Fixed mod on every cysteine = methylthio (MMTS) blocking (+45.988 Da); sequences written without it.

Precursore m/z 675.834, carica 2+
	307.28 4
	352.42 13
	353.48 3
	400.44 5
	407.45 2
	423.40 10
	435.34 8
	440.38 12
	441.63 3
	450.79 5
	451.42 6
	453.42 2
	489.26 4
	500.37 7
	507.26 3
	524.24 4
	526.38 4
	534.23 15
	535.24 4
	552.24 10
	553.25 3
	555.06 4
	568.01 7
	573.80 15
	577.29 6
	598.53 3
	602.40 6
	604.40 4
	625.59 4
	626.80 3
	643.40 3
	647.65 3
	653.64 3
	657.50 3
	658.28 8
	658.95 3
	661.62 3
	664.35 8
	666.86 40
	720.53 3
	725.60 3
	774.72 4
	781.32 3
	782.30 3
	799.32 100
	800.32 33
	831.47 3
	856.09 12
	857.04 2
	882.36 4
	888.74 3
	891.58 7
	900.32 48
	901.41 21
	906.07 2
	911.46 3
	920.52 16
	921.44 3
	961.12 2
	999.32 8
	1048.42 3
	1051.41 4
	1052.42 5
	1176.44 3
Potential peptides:
* FGFVTPFDHQR (very high)
Matched intensity: 61% | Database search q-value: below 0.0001 | Residues whose order the peaks leave open: F1-G2, P6-D8
Peak labels:
	307.28 4 ?
	352.42 13 ?
	353.48 3 ?
	400.44 5 ?
	407.45 2 ?
	423.40 10 a4 or y3-NH3
	435.34 8 ?
	440.38 12 y3
	441.63 3 ?
	450.79 5 ?
	451.42 6 ?
	453.42 2 ?
	489.26 4 ?
	500.37 7 ?
	507.26 3 ?
	524.24 4 ?
	526.38 4 ?
	534.23 15 b5-H2O
	535.24 4 b5-H2O M+1
	552.24 10 b5
	553.25 3 b5 M+1
	555.06 4 ?
	568.01 7 ?
	573.80 15 y9^2
	577.29 6 ?
	598.53 3 ?
	602.40 6 ?
	604.40 4 ?
	625.59 4 ?
	626.80 3 ?
	643.40 3 ?
	647.65 3 ?
	653.64 3 ?
	657.50 3 ?
	658.28 8 ?
	658.95 3 ?
	661.62 3 ?
	664.35 8 ?
	666.86 40 precursor-H2O^2
	720.53 3 ?
	725.60 3 ?
	774.72 4 ?
	781.32 3 y6-H2O
	782.30 3 ?
	799.32 100 y6
	800.32 33 y6 M+1
	831.47 3 ?
	856.09 12 ?
	857.04 2 ?
	882.36 4 y7-H2O
	888.74 3 ?
	891.58 7 ?
	900.32 48 y7
	901.41 21 y7 M+1
	906.07 2 ?
	911.46 3 b8
	920.52 16 ?
	921.44 3 ?
	961.12 2 ?
	999.32 8 y8
	1048.42 3 b9
	1051.41 4 ?
	1052.42 5 ?
	1176.44 3 b10

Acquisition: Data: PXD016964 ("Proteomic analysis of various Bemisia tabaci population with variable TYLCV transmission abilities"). The sample was prepared from Bemisia tabaci. Conditions of this sample: material: whole adult insects; medium: cotton seedlings. The digesting enzyme was trypsin. Acquisition was done on LTQ Orbitrap Velos. The fragment scans are low resolution (about ±0.5 m/z).